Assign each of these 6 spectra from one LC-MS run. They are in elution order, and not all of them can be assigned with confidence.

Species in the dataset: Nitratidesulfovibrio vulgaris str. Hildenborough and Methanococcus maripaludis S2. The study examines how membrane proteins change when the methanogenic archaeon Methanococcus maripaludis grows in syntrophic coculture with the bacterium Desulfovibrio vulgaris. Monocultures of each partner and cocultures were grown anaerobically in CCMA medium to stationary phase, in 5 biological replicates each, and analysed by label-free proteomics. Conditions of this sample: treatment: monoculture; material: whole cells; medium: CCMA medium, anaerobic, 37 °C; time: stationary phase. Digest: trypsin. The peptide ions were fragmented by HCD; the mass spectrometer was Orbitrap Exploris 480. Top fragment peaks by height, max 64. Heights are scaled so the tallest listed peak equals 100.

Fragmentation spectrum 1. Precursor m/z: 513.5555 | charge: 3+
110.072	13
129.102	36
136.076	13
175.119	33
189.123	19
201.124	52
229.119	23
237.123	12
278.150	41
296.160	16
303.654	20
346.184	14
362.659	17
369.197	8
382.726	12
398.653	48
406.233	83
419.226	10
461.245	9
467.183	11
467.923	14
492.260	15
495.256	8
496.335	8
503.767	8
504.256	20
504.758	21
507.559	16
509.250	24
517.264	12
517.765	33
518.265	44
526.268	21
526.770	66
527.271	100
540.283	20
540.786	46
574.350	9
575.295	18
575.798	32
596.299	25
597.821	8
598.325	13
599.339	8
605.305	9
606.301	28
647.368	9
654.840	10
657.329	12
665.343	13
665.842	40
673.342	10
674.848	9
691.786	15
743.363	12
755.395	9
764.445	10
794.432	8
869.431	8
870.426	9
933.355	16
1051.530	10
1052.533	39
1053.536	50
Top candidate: GVAMNAVDHPYGGGR plus a calcium ion in place of two protons (+37.947 Da), site not determined
Certainty: toss-up
What each peak is: [(110.072, "imm. H"), (129.102, "a2"), (136.076, "imm. Y"), (175.119, "y1"), (303.654, "y6^2"), (346.184, "y4"), (467.183, "b9^2"), (509.250, "y5"), (606.301, "y6"), (691.786, "y13^2"), (743.363, "y7"), (933.355, "b9")]

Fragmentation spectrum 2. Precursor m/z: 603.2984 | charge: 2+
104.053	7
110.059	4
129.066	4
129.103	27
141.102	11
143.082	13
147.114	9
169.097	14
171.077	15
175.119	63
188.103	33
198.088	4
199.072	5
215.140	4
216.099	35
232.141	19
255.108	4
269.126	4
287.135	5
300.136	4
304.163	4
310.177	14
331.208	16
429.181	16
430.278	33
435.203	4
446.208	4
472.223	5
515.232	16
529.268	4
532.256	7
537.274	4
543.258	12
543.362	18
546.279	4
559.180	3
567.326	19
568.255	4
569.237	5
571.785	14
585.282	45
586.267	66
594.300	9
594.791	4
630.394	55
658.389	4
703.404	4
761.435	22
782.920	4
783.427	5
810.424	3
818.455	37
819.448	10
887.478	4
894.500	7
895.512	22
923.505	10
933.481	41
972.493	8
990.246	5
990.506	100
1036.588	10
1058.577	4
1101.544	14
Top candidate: NTGN[Deamidated]GMSIVVGR
Certainty: very likely
What each peak is: [(104.053, "imm. M"), (175.119, "y1"), (188.103, "a2"), (198.088, "b2-H2O"), (199.072, "b2-NH3"), (216.099, "b2"), (232.141, "y2"), (255.108, "b3-H2O"), (331.208, "y3"), (430.278, "y4"), (537.274, "y11-H2O^2"), (543.362, "y5"), (546.279, "y11^2"), (559.180, "b6-NH3"), (594.300, "p-H2O^2"), (594.791, "p-NH3^2"), (630.394, "y6"), (761.435, "y7"), (818.455, "y8"), (933.481, "y9"), (972.493, "y10-H2O"), (990.506, "y10")]

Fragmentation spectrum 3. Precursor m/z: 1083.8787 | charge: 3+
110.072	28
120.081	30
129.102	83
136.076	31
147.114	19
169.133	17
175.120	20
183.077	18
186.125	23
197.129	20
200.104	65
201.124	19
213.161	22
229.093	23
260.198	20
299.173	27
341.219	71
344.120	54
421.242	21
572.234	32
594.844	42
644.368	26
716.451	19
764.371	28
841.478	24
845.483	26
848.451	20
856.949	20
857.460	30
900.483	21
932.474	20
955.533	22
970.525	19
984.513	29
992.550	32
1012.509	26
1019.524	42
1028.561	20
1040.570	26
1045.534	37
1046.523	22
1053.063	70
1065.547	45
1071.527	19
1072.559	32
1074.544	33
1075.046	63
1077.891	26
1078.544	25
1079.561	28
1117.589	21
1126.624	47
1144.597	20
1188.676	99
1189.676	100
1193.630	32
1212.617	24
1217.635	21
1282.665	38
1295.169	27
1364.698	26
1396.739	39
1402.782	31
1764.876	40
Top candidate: NNDIDLDVDMRNIM[Oxidation]GIDVPVFEISNVKR via the M+2 peak
Certainty: toss-up
Lower-ranked matches: NNDIDLDVDM[Oxidation]RNIMGIDVPVFEISNVKR via the M+2 peak (long shot)
Positional isomers that this scan does not fully resolve.
What each peak is for the leading candidate: [(120.081, "imm. F"), (175.120, "y1"), (229.093, "b2"), (344.120, "b3"), (572.234, "b5"), (594.844, "y10^2"), (644.368, "y11^2"), (716.451, "y6"), (845.483, "y7"), (992.550, "y8"), (1117.589, "y19^2"), (1188.676, "y10"), (1189.676, "y10 iso1"), (1402.782, "y12")]

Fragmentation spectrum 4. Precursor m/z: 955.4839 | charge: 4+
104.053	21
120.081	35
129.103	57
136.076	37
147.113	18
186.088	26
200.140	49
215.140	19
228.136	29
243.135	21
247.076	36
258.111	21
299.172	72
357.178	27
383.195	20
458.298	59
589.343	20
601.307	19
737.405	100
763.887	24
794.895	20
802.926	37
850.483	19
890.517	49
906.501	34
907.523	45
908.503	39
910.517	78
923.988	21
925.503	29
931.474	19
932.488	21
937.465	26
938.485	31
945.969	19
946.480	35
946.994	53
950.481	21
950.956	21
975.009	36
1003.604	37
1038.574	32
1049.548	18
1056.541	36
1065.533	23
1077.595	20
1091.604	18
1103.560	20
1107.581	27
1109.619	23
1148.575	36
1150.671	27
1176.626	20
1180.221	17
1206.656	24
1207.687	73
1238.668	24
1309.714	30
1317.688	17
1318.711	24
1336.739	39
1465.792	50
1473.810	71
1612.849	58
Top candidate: MDIGDFVKLELENTTYSGTVMPSLNEDTVVIKMK via the M+1 peak
Certainty: very likely
Lower-ranked matches: MDIGDFVKLELEN[Deamidated]TTYSGTVMPSLNEDTVVIKMK (long shot)
A deamidated peptide is hard to tell from a heavier isotope of the unmodified one.
What each peak is for the leading candidate: [(104.053, "imm. M"), (120.081, "imm. F"), (129.103, "y1-H2O"), (136.076, "imm. Y"), (147.113, "y1"), (247.076, "b2"), (357.178, "LEN internal"), (737.405, "y13^2"), (794.895, "b14-NH3^2"), (802.926, "y14^2"), (975.009, "y18^2"), (1056.541, "y19^2"), (1148.575, "b10"), (1176.626, "y10"), (1473.810, "y13")]

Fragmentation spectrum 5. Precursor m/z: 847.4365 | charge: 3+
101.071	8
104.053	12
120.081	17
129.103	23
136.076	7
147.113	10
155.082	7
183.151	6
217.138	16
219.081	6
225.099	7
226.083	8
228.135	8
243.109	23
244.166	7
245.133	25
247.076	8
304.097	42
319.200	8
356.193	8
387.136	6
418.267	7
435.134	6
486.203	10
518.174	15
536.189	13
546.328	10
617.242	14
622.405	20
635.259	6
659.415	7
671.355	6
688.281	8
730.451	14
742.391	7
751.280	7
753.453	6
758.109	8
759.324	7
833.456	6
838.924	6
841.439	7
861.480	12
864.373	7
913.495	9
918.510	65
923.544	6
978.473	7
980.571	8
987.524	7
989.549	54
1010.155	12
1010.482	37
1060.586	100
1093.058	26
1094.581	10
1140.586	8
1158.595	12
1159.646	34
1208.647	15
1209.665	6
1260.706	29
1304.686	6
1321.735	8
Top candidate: QNLPDFMMEILNNGGLMPHLKK
Certainty: very likely
What each peak is: [(101.071, "a1"), (104.053, "imm. M"), (120.081, "imm. F"), (129.103, "y1-H2O"), (147.113, "y1"), (225.099, "b2-H2O"), (226.083, "b2-NH3"), (228.135, "GGL internal"), (243.109, "b2"), (356.193, "b3"), (622.405, "y5"), (751.280, "PDFMME internal"), (753.453, "y6"), (841.439, "p-H2O^3"), (913.495, "y16^2"), (923.544, "y8"), (980.571, "y9"), (1093.058, "y19^2"), (1140.586, "y20-H2O^2"), (1208.647, "y11"), (1321.735, "y12")]

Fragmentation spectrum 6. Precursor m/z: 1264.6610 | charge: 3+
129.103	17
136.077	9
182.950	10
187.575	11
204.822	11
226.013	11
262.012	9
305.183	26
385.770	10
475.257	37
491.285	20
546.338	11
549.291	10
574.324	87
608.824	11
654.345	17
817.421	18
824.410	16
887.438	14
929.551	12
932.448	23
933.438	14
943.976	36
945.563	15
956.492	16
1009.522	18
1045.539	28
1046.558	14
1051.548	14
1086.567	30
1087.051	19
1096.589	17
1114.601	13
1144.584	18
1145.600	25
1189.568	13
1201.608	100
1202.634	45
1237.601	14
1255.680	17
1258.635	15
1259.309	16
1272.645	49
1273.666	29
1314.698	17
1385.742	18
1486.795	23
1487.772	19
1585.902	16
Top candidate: TPYLVPADVSATVSDM[Oxidation]GSLLTAVTLAGVLDYYSVGTK via the M+1 peak
Certainty: very likely
What each peak is: [(129.103, "y1-H2O"), (136.077, "imm. Y"), (305.183, "y3"), (475.257, "b4"), (491.285, "y5"), (574.324, "b5"), (654.345, "y6"), (817.421, "y7"), (932.448, "y8"), (956.492, "b9"), (1045.539, "y9"), (1096.589, "b11-H2O"), (1144.584, "y10"), (1201.608, "y11"), (1258.635, "p-NH3^3"), (1272.645, "y12"), (1314.698, "b13"), (1385.742, "y13"), (1486.795, "y14")]